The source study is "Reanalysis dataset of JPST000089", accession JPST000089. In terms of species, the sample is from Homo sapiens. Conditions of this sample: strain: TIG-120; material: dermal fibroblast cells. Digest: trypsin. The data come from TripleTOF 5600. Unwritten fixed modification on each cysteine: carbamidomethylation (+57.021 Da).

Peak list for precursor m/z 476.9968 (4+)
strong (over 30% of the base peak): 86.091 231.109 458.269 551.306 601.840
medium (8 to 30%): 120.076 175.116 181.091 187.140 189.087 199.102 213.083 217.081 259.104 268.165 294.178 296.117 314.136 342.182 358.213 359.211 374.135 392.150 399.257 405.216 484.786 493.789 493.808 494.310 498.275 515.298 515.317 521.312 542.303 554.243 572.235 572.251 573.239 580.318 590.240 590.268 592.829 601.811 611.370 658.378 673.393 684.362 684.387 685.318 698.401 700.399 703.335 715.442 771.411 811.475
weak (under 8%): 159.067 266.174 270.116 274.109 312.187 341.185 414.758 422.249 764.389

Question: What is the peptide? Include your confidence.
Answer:
- EFDPTITDASLSLPSRR: confident, 99%

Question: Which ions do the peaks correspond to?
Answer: {"y1": 175.116, "y4": 515.298, "y6²⁺": 358.213, "y7²⁺": 414.758, "y8²⁺": 458.269, "y9²⁺": 493.789, "y10²⁺": 551.306, "y11²⁺": 601.840, "y12²⁺": 658.378, "b3": 392.150, "b5": 590.240, "b6": 703.335, "y4-NH3": 498.275, "y5-NH3": 611.370, "y6-NH3": 698.401, "y7-NH3": 811.475, "y9-H2O²⁺": 484.786, "y10-H2O²⁺": 542.303, "y11-H2O²⁺": 592.829, "b2-H2O": 259.104, "b3-H2O": 374.135, "b5-H2O": 572.235, "b6-H2O": 685.318, "internal TD-CO": 189.087, "internal TD": 217.081, "internal DPT": 314.136}